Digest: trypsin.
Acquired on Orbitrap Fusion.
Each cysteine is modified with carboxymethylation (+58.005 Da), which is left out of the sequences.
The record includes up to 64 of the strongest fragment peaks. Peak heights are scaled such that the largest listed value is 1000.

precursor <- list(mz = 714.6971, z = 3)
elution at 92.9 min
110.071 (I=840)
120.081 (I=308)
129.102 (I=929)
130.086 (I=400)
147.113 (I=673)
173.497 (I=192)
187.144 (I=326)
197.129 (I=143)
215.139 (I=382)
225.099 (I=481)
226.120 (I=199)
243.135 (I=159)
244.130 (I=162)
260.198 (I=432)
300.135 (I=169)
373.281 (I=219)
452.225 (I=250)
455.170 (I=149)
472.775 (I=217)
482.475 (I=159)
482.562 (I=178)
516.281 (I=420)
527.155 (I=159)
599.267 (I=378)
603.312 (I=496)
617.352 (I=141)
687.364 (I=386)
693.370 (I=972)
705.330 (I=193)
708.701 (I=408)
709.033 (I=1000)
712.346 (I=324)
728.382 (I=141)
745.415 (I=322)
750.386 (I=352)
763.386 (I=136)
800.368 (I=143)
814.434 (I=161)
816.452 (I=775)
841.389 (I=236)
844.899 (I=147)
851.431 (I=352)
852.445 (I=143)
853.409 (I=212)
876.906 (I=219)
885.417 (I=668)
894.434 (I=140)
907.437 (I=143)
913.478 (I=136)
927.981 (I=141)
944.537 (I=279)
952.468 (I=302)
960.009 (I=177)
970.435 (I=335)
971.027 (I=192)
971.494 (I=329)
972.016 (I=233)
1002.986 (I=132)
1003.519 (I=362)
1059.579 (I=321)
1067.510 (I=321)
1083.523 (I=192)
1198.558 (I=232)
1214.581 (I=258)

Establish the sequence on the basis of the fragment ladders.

The uncharged mass of the precursor at m/z 714.6971 (3+) is 2141.069 Da.

y series, C-terminal residue first, counted from water plus a proton (19.018):
y1 147.113: +128.095 = K
y2 260.198: +113.085 = L/I
y3 373.281: +113.083 = L/I
y5 617.352: +244.071 = a gap that fits D + E, or M(+15.99) + P (order open)
y6 745.415: +128.063 = Q
y7 816.452: +71.037 = A
y8 944.537: +128.085 = K
y9 1059.579: +115.042 = D
MH+ minus the last y ion: 1082.50 = an unread stretch

Starting from a proton (1.007), the b series reads from the N-terminus:
b2 225.099: +224.092 = a gap that fits H + S (order open)
b4 452.225: +227.126 = a gap that fits A + R, or L/I + N, or Q + V (order open)
b5 599.267: +147.042 = M(+15.99)
b6 712.346: +113.079 = L/I
b7 841.389: +129.043 = E
b8 970.435: +129.046 = E
b9 1083.523: +113.088 = L/I
b10 1198.558: +115.035 = D

Result: (224.092 Da)(227.126 Da)M[+15.9949]LEELDKAQ(244.071 Da)LLK, incomplete where a mass is shown. Mass does not tell L from I, so L stands for either.

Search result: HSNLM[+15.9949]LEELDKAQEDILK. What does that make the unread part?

224.092 = HS (calculated 224.091)
227.126 = NL (calculated 227.127)
244.071 = ED (calculated 244.070)
Total: 2141.067 Da calculated, 2141.069 Da from the precursor.

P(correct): 99%
Assigned peaks: imm. H = 110.07, y1-H2O = 129.10, y1-NH3 = 130.09, y1 = 147.11, y3++ = 187.14, b2 = 225.10, LE internal = 243.14, DK internal = 244.13, y2 = 260.20, b5++ = 300.14, y3 = 373.28, b4 = 452.23, y8++ = 472.78, b5 = 599.27, y5 = 617.35, prec-CH4SO+++ = 693.37, prec-H2O+++ = 708.70, prec-NH3+++ = 709.03, b6 = 712.35, y6-NH3 = 728.38, y6 = 745.42, y7 = 816.45, b7 = 841.39, b15-NH3++ = 876.91, b15++ = 885.42, y8 = 944.54, b8 = 970.44, y9 = 1059.58, b9 = 1083.52, b10 = 1198.56
Looks chimeric with: LTFDTTFSPNTGK, charge 2, m/z 714.85; its peaks: b2 = 215.14, y5 = 516.28, y6 = 603.31, y8 = 851.43, y10 = 1067.51